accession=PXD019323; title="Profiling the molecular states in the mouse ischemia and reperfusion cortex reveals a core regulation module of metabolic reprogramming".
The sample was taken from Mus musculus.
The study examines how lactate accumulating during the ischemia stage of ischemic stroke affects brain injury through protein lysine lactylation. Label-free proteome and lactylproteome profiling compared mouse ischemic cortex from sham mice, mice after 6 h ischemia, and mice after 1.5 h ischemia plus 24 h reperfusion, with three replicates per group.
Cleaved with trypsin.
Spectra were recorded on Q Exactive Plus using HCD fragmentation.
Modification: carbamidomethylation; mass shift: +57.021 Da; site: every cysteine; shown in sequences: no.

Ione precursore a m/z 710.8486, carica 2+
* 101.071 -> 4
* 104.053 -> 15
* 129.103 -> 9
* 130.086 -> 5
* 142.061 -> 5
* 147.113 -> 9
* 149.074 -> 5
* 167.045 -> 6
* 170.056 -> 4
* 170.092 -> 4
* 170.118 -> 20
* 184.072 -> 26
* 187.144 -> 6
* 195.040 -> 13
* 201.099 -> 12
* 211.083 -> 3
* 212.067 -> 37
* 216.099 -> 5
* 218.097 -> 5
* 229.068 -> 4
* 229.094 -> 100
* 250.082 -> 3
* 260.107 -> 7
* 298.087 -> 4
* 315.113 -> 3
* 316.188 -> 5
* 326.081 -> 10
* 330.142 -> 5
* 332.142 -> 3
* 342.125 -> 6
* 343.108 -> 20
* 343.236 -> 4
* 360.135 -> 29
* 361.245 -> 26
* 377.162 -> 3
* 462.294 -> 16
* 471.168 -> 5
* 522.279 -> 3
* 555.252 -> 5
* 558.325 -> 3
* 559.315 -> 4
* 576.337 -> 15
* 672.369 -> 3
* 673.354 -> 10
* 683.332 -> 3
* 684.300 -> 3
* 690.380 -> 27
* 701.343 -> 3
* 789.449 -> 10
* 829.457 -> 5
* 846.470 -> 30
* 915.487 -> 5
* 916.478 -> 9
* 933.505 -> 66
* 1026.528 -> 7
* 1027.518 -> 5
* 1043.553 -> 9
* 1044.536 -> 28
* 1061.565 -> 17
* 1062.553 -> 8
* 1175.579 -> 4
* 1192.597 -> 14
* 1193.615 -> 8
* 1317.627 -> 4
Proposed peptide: NNMQSGVNNTK(+86.04)K - good
PTMs: hydroxyisobutyrylation on K11; Molecular formula: C56H97N19O22S; Intensity explained: 77%; Bond coverage: 10 of 11; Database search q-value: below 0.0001; From protein: NADH dehydrogenase [ubiquinone] iron-sulfur protein 4, mitochondrial (Ndufs4, Q9CXZ1); Location: 85-96; Organism: Mus musculus; Measured neutral mass: 1419.683 Da; Residues whose order the peaks leave open: none
Peaks accounted for:
* 101.071 -> 4 "Q immonium"
* 104.053 -> 15 "M immonium"
* 129.103 -> 9 "y1-H2O"
* 130.086 -> 5 "y1-NH3"
* 142.061 -> 5 "n/a"
* 147.113 -> 9 "y1"
* 149.074 -> 5 "n/a"
* 167.045 -> 6 "n/a"
* 170.056 -> 4 "n/a"
* 170.092 -> 4 "n/a"
* 170.118 -> 20 "n/a"
* 184.072 -> 26 "n/a"
* 187.144 -> 6 "n/a"
* 195.040 -> 13 "n/a"
* 201.099 -> 12 "a2"
* 211.083 -> 3 "b2-H2O"
* 212.067 -> 37 "b2-NH3"
* 216.099 -> 5 "internal-QS"
* 218.097 -> 5 "n/a"
* 229.068 -> 4 "n/a"
* 229.094 -> 100 "b2"
* 250.082 -> 3 "n/a"
* 260.107 -> 7 "internal-MQ"
* 298.087 -> 4 "n/a"
* 315.113 -> 3 "n/a"
* 316.188 -> 5 "internal-TK(+86.04)"
* 326.081 -> 10 "n/a"
* 330.142 -> 5 "internal-NNT"
* 332.142 -> 3 "a3"
* 342.125 -> 6 "b3-H2O"
* 343.108 -> 20 "b3-NH3"
* 343.236 -> 4 "y2-H2O"
* 360.135 -> 29 "b3"
* 361.245 -> 26 "y2"
* 377.162 -> 3 "n/a"
* 462.294 -> 16 "y3"
* 471.168 -> 5 "b4-NH3"
* 522.279 -> 3 "y9-H2O(2+)"
* 555.252 -> 5 "n/a"
* 558.325 -> 3 "y4-H2O"
* 559.315 -> 4 "y4-NH3"
* 576.337 -> 15 "y4"
* 672.369 -> 3 "y5-H2O"
* 673.354 -> 10 "y5-NH3"
* 683.332 -> 3 "n/a"
* 684.300 -> 3 "n/a"
* 690.380 -> 27 "y5"
* 701.343 -> 3 "n/a"
* 789.449 -> 10 "y6"
* 829.457 -> 5 "n/a"
* 846.470 -> 30 "y7"
* 915.487 -> 5 "y8-H2O"
* 916.478 -> 9 "y8-NH3"
* 933.505 -> 66 "y8"
* 1026.528 -> 7 "n/a"
* 1027.518 -> 5 "n/a"
* 1043.553 -> 9 "y9-H2O"
* 1044.536 -> 28 "y9-NH3"
* 1061.565 -> 17 "y9"
* 1062.553 -> 8 "n/a"
* 1175.579 -> 4 "y10-NH3"
* 1192.597 -> 14 "y10"
* 1193.615 -> 8 "n/a"
* 1317.627 -> 4 "n/a"